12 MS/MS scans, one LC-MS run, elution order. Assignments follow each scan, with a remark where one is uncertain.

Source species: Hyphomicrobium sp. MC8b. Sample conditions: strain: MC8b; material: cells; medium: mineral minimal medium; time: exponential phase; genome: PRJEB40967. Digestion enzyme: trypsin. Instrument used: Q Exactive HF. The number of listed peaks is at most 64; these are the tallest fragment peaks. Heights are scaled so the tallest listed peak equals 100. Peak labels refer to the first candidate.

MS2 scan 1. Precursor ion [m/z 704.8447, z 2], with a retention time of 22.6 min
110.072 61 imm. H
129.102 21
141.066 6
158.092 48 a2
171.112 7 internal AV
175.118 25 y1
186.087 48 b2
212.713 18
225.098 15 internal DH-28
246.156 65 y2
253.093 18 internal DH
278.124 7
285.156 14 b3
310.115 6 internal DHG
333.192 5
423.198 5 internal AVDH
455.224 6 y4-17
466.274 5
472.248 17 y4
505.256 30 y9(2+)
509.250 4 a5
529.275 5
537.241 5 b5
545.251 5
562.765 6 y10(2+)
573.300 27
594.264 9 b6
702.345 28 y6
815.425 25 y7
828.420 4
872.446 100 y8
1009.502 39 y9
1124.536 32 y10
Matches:
- NAVDHGIE(+14.02)SPEAR 35%
- NAVDHGIESPE(+14.02)AR 25%
Same sequence; the site is what is uncertain.

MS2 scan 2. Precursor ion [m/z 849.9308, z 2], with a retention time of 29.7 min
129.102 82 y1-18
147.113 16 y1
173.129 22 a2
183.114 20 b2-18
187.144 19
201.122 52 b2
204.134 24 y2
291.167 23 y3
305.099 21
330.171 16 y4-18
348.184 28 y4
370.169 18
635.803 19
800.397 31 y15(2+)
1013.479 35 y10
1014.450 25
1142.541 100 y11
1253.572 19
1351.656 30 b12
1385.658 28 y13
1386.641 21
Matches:
- VTIDKENTTIVDGSGK with a sodium ion in place of a proton (+21.982 Da) (unlocalised) 90%

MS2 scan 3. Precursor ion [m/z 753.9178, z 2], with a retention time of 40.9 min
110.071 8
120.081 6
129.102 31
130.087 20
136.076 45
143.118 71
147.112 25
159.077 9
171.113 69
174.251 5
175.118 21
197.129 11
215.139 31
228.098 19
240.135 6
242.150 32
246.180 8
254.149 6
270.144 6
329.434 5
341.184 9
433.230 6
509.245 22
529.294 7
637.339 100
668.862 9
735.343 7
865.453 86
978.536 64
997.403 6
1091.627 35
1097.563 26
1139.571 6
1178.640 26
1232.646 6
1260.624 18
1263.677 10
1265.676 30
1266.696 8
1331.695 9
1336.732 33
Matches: none found

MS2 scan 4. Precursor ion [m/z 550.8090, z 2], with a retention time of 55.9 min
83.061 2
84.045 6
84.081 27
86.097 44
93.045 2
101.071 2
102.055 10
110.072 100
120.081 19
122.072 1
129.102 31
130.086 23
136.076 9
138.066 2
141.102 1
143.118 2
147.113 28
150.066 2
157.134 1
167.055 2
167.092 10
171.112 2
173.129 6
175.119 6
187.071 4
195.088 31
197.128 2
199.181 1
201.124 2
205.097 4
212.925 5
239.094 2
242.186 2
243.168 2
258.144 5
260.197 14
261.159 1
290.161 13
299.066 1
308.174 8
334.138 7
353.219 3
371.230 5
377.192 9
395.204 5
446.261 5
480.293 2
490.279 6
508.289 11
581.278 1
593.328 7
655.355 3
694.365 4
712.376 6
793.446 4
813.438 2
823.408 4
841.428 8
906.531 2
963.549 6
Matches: none found

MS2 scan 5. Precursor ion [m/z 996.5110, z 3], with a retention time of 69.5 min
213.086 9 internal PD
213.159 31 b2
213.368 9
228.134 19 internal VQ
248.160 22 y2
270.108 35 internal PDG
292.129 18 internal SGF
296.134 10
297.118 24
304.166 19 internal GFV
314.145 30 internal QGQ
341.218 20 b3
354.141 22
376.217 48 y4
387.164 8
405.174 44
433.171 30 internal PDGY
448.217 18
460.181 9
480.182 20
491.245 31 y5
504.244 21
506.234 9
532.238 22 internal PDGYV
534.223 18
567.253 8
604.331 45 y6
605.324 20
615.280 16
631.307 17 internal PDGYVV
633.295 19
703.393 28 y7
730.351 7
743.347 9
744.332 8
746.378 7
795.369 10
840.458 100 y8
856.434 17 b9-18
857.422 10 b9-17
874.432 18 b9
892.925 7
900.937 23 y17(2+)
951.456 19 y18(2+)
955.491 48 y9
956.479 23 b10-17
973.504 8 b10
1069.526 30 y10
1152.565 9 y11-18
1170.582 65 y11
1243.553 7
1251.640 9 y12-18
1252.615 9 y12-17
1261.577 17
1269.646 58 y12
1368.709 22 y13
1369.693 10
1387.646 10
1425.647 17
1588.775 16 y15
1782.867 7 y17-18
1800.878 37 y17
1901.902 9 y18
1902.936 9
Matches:
- IVQGQGSGFVITPDGYVVTNN(+0.98)HVIDGATK 80%
- IVQGQGSGFVITPDGYVVTN(+0.98)NHVIDGATK 20%
Same sequence; the site is what is uncertain.

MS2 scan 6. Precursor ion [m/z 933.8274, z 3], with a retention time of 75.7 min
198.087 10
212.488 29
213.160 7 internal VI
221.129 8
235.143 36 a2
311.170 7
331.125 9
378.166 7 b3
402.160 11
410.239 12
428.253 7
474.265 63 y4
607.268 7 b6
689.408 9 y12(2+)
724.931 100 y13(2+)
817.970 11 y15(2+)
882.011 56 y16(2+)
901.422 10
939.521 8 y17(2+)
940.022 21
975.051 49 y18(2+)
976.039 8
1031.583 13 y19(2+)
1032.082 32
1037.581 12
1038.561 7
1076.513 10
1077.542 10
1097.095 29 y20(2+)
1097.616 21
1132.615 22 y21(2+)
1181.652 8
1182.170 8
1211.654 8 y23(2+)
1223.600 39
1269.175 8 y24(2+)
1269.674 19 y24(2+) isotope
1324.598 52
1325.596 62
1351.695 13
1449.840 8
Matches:
- VYDGTAMIADKADAPVIPVRID(+14.02)GLER 20%
- VYDGTAMIADKADAPVIPVR(+14.02)IDGLER 10%
Same sequence; the site is what is uncertain.

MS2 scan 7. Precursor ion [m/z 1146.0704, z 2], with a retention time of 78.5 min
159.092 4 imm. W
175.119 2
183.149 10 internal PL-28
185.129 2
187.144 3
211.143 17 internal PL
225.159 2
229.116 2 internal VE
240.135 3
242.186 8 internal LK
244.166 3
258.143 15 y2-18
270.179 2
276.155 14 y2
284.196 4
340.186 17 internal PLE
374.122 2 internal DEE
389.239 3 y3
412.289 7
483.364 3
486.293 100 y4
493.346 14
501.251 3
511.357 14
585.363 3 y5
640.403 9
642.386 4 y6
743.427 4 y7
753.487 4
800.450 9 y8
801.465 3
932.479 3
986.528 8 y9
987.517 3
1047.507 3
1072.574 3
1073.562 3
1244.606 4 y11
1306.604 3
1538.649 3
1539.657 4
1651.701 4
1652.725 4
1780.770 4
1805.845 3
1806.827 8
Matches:
- MGLKVELC(+57.02)DEEWGTGVPLEK with an M+1 precursor 90%
Calculated monoisotopic mass: 2289.1021 Da | Order taken from the database: M1-D9, E19-K20

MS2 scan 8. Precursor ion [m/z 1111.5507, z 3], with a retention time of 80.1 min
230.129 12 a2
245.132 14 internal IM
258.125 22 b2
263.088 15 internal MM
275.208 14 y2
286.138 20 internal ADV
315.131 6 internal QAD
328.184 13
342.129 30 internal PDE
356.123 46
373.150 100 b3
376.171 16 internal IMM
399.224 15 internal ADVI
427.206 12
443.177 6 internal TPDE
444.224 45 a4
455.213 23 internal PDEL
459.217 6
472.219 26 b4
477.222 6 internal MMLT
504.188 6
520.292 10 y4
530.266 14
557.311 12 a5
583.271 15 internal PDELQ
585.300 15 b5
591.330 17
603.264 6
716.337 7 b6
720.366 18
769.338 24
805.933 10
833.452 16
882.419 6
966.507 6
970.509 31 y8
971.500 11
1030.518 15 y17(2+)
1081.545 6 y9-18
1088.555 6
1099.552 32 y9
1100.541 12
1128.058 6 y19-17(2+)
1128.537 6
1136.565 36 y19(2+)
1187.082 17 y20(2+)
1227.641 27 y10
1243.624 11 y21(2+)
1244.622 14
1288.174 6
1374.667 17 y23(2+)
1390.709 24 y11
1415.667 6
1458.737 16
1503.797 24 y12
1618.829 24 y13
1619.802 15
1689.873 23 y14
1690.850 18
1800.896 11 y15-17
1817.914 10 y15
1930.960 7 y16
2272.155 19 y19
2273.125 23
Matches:
- WADVIMMLTPDELQADIYKEQ(-17.03)LEPNMKK 60%
- WADVIMMLTPDELQADIYKEQLEPN(-17.03)MKK 10%
Same sequence; the site is what is uncertain.

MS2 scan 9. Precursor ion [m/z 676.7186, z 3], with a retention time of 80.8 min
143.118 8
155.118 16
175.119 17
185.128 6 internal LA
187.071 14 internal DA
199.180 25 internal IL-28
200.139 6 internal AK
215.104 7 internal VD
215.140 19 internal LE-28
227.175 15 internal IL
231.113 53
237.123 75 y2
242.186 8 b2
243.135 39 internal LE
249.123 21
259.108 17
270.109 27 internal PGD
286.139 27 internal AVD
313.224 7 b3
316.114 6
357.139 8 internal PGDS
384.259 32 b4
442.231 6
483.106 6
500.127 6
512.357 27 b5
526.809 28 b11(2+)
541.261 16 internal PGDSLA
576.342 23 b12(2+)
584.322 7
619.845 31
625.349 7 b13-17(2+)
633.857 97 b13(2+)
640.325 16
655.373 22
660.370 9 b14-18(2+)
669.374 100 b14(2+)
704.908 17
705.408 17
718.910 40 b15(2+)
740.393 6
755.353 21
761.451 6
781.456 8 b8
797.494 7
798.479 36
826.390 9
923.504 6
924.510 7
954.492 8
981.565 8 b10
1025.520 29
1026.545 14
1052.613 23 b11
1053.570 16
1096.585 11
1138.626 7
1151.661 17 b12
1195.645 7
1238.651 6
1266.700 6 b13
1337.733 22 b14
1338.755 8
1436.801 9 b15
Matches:
- K(+14.02)VAAKPGDSLAVDAVILEFA 90%
Calculated monoisotopic mass: 2027.1303 Da | Order taken from the database: K1-V2, P6-D8, S9-L10, I16-E18, F19-A20

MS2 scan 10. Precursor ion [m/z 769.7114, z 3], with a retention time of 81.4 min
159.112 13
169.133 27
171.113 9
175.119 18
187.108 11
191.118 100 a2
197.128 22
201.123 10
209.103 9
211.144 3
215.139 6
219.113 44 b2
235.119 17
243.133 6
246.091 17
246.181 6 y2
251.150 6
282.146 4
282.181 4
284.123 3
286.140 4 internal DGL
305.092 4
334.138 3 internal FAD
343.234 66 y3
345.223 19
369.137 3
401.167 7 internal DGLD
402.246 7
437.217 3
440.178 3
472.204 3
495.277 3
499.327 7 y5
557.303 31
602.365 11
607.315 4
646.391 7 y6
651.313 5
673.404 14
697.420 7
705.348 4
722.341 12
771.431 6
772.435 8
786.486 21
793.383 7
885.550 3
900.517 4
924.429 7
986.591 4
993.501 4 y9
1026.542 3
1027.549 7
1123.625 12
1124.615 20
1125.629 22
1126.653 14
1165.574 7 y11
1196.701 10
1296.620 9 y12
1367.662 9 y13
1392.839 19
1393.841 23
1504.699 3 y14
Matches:
- AFADGLDIHAMTASEMFGVPVK 90%
Calculated monoisotopic mass: 2306.1075 Da | Order taken from the database: A1-F2, A3-I8, T12-A13, S14-M16, G18-V19, V21-K22

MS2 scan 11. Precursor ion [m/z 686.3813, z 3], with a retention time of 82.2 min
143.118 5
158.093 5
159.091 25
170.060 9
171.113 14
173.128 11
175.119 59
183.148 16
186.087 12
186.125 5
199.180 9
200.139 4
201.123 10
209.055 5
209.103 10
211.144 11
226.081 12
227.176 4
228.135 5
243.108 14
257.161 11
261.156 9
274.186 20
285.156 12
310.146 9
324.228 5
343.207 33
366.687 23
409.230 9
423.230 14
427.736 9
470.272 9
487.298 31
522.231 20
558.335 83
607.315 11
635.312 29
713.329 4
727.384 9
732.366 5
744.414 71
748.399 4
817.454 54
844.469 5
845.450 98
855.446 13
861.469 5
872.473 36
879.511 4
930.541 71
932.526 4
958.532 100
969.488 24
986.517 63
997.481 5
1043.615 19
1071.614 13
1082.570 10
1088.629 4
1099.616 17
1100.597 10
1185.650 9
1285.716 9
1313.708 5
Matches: no peptide assigned

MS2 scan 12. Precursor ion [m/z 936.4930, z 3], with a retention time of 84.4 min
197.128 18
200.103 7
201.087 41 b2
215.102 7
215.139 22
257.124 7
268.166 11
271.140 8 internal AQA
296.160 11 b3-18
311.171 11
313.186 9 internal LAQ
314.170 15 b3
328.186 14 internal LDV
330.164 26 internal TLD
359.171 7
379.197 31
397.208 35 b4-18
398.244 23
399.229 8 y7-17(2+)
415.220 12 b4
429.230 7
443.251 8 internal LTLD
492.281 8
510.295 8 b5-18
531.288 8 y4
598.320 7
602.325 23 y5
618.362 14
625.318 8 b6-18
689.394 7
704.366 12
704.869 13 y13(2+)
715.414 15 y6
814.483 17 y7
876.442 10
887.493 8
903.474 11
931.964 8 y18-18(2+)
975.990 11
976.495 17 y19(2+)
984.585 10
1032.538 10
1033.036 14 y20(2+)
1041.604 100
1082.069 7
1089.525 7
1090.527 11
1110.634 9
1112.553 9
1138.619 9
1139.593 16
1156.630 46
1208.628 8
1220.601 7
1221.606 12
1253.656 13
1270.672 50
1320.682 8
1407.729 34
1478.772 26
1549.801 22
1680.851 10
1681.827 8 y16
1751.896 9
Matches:
- EALTLDVLAQAMAAH(+15.99)NNGGVVIAQVER with an M+1 precursor 65%
- EALTLDVLAQAM(+15.99)AAHNNGGVVIAQVER with an M+1 precursor 20%
Same sequence; the site is what is uncertain.